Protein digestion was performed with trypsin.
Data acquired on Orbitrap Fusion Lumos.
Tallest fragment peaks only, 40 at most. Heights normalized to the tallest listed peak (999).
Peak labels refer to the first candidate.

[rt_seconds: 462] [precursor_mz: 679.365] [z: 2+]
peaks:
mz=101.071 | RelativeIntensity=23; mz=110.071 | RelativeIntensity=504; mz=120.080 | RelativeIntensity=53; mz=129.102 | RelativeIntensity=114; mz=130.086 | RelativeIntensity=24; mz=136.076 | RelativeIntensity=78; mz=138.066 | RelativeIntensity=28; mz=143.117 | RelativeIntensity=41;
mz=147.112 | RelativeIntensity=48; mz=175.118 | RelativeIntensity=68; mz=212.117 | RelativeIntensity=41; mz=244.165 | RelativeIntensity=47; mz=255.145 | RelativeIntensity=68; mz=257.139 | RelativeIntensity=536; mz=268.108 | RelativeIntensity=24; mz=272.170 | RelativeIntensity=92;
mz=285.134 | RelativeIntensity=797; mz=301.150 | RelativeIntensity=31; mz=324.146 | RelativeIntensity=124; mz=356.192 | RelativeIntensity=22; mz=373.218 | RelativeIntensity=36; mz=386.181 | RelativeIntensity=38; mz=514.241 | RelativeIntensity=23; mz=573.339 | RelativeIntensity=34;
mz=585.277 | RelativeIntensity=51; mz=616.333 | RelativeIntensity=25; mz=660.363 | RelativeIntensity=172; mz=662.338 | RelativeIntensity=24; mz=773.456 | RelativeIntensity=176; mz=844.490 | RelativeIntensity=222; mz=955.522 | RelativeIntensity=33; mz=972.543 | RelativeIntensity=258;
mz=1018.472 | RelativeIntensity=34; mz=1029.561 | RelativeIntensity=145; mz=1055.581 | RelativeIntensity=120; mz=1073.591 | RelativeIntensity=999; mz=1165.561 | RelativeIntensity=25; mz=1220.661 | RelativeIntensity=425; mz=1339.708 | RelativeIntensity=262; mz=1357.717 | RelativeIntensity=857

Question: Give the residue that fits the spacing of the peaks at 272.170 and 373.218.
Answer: Spacing 101.048 -> threonine (T), residue mass 101.048.

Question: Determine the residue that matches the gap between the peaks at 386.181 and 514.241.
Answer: It works out to 128.060, which fits glutamine (Q) (residue mass 128.059).

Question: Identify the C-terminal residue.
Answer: Arginine (R).

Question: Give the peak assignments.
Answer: 101.071 (imm. Q), 110.071 (imm. H), 120.080 (imm. F), 175.118 (y1), 255.145 (y2-NH3), 257.139 (a2), 272.170 (y2), 285.134 (b2), 301.150 (internal TQA), 356.192 (y3-NH3), 373.218 (y3), 386.181 (b3), 514.241 (b4), 573.339 (y5), 585.277 (b5), 660.363 (y6), 773.456 (y7), 844.490 (y8), 955.522 (y9-NH3), 972.543 (y9), 1055.581 (y10-H2O), 1073.591 (y10), 1220.661 (y11), 1357.717 (precursor)

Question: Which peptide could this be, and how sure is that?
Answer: HFTQALSTVTPR
How sure: almost certain, 99%

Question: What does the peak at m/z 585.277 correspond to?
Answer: The m/z 585.277 peak is b5, meaning the first 5 residues (HFTQA), charge 1+.

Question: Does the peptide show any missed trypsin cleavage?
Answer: No site was missed.